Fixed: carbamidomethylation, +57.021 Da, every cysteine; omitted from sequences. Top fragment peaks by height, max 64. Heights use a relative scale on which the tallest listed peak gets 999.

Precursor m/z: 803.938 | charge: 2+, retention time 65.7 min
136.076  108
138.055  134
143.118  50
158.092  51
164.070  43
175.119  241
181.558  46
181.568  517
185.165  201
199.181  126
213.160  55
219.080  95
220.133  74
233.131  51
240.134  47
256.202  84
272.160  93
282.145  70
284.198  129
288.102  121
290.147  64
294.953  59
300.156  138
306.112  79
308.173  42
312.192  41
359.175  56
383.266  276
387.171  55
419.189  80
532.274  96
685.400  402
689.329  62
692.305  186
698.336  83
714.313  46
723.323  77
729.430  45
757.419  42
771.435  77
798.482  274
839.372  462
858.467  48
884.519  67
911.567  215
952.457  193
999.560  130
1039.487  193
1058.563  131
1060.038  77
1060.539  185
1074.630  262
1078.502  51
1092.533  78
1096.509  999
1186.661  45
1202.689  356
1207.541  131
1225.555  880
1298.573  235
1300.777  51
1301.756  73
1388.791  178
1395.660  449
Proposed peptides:
  AM[Oxidation]SVQYLLPNSVIR - 99%
Formula: C71H119N19O21S | Calculated monoisotopic mass: 1605.8549 Da | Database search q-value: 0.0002 | Organism: Saccharomyces cerevisiae | Measured neutral mass: 1605.861 Da
Peaks accounted for: Imm-Y 136.076, y1-NH3 158.092, y1 175.119, b2 219.080, b3-H2O 288.102, b3 306.112, b4-H2O 387.171, y6 685.400, y7 798.482, b8-CH4SO 858.467, y8 911.567, y9 1074.630, y10 1202.689, y11 1301.756, y12 1388.791

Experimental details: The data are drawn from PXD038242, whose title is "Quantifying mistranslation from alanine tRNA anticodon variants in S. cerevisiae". Sample organism: Saccharomyces cerevisiae. Recorded for this sample: material: cells; medium: medium lacking leucine and uracil. Proteins were subjected to digestion with trypsin. MS2 spectra: HCD, acquired on Orbitrap Eclipse.